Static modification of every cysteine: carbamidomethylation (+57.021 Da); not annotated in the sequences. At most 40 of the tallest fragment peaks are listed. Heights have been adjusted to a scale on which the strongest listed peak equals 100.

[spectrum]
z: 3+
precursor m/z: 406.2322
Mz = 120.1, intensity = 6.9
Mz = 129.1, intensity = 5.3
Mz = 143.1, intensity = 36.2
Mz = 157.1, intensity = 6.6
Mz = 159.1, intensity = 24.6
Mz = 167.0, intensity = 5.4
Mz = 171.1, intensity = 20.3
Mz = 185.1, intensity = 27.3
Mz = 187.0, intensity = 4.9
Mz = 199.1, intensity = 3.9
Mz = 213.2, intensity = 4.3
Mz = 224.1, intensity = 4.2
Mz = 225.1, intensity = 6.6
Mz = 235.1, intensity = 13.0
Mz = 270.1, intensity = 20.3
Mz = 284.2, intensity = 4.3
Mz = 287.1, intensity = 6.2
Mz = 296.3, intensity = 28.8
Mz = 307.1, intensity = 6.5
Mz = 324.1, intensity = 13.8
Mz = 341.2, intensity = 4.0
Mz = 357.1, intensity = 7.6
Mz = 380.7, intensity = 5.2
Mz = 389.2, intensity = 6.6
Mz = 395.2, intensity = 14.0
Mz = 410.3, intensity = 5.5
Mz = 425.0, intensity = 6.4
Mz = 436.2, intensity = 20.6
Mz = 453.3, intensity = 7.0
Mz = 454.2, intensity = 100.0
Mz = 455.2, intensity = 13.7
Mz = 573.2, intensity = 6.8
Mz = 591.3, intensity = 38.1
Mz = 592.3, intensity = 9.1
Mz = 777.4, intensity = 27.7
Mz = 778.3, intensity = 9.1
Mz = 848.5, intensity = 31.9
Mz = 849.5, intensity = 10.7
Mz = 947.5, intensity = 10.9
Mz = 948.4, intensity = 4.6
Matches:
1. VGIVAWHPTAR[Label:13C(6)15N(4)]	near certain
PTMs: a heavy SILAC label on R11
Elemental formula: C50[13C]6H87N13[15N]4O13
Precursor error: -0.3 ppm
Backbone bonds with an ion: 8 of 10
Taxon: Homo sapiens
Measured neutral mass: 1215.675 Da
Order not shown by the fragments: V1-G2, T9-A10
Fragment ions:
  454.2 y4
  591.3 y5
  848.5 y7
  296.3 y5²⁺
  777.4 y6
  185.1 y1
  159.1 imm W
  436.2 y4-H2O
  270.1 b3
  455.2 y4+i
  947.5 y8
  849.5 y7+i
  592.3 y5+i
  778.3 y6+i
  357.1 y3
  389.2 y6²⁺
  157.1 b2
  425.0 y7²⁺
  287.1 y5-H2O²⁺
  167.0 y1-H2O
  129.1 a2
  948.4 y8+i
  341.2 a4

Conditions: organism=Homo sapiens. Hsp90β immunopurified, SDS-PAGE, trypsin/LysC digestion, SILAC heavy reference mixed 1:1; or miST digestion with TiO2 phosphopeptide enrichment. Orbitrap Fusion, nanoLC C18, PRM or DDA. The data come from Orbitrap Fusion. Expect fragment mass errors of up to 0.5 m/z.